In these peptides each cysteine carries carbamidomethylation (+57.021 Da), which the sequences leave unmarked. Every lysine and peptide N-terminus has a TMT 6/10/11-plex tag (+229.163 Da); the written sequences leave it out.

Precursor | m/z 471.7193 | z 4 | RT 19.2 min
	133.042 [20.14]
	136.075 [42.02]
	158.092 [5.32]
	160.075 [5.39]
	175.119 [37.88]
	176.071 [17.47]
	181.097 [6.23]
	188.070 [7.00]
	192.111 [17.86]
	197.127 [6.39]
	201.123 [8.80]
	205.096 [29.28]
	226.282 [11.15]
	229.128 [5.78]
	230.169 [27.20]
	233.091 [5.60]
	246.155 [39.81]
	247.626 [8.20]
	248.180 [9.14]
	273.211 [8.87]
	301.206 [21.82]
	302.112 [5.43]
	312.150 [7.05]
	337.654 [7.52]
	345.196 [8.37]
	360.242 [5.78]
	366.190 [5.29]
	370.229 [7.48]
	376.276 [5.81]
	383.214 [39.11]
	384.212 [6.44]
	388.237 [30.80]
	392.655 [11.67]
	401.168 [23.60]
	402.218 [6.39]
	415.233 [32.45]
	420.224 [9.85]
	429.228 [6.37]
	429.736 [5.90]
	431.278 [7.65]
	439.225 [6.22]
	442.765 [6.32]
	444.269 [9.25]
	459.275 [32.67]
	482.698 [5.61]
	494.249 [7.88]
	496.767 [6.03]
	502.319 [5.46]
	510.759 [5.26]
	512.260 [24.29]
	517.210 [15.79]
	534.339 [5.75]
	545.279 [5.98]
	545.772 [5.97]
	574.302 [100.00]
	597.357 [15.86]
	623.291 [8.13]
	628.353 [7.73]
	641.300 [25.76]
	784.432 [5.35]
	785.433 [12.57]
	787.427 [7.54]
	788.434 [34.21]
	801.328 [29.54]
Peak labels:
y1 175.119
y2 246.155
y3 383.214
y3 2+ 192.111
b1 301.206
b3 459.275
b4 574.302
y1-NH3 158.092
y2-NH3 229.128
y3-NH3 366.190
y4-NH3 494.249
y4-NH3 2+ 247.626
y5-NH3 623.291
y5-NH3 2+ 312.150
y8-NH3 2+ 517.210
a1 273.211
a3 431.278
imm(C(cam)) 133.042
imm(Y) 136.075
intact tag 230.169
Candidates, best first:
  AASDLM[+15.9949]SYCEQHAR	highly likely, 85%
  anything else	less likely, 15%
Modified residues: oxidation on M6 | Error: -1.3 ppm | Share of listed intensity explained: 48% | Bonds covered: 6 of 13 | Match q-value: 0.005 | Order not shown by the fragments: A2-S3, L5-Q11

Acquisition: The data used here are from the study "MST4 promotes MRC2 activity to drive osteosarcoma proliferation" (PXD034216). The sample derives from Homo sapiens. Sample conditions: strain: SaOS-2; material: osteosarcoma cells; tmt mix: MST4 overexpression and empty vector control, three replicates each. Proteolysis was carried out with trypsin. MS2 spectra: HCD, acquired on Orbitrap Fusion.